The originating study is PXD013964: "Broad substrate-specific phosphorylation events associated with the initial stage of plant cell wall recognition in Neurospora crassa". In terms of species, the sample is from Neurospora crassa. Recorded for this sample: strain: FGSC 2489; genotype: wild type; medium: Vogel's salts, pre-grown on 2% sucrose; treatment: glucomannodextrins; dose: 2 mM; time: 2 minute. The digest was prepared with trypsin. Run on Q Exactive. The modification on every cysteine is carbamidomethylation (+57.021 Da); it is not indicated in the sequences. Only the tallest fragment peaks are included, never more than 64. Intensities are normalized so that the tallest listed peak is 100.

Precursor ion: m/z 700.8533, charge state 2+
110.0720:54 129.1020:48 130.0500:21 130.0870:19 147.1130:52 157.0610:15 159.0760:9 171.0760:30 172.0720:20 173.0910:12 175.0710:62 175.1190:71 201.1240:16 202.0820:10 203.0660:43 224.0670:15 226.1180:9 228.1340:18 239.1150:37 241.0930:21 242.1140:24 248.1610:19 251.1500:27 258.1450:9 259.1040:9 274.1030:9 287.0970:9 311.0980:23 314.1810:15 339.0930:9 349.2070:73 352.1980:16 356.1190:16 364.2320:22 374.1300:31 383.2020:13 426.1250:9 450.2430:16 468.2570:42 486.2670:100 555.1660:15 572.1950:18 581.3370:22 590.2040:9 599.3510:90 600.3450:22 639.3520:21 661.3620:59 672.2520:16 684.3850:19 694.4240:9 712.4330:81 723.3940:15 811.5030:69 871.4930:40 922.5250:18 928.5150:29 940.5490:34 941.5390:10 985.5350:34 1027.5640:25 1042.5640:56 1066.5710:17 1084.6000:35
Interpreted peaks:
147.1130,y(1) +K
248.1610,y(2) +T
349.2070,y(3) +T
486.2670,y(4) +H
599.3510,y(5) +L
712.4330,y(6) +I
811.5030,y(7) +V
940.5490,y(8) +E
1084.6000,y(10) +GS
203.0660,b(2) +DS
374.1300,b(4) +NG
590.2040,b(6) +SE
129.1020,y(1)-H2O
130.0870,y(1)-NH3
468.2570,y(4)-H2O
581.3370,y(5)-H2O
694.4240,y(6)-H2O
356.1190,b(4)-H2O
572.1950,b(6)-H2O
672.2520,b(7)-NH3
175.0710,a(2)
172.0720,internal-NG
202.0820,internal-SN
239.1150,internal-HT
241.0930,internal-SNG-H2O
251.1500,internal-LH
259.1040,internal-SNG
274.1030,internal-GSE
352.1980,internal-LHT
364.2320,internal-ILH
110.0720,Imm-H
Best match: DSNGSEVILHTTK
Reliability: 0.99
Modified residues: none
Intensity explained: 61%
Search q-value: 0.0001
Measured neutral mass: 1399.692 Da
Stretches of unproven order: D1-S2